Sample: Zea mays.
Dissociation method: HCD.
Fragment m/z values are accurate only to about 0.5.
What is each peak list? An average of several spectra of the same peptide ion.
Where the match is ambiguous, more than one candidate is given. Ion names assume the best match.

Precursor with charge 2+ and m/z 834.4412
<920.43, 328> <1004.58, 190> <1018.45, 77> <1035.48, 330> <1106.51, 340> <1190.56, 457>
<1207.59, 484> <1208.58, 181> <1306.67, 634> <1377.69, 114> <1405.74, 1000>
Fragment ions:
mz,ion
920.43,b9
1035.48,b10
1106.51,b11
1207.59,b12
1306.67,b13
1405.74,b14
1018.45,b10-NH3
1190.56,b12-NH3
1377.69,a14
1208.58,b12 isotope
Possible peptides:
- GQVLHATVNDATVVPF | highly likely, 90%
Modified residues: none
Explained intensity: 95%
Bond coverage: 6 of 15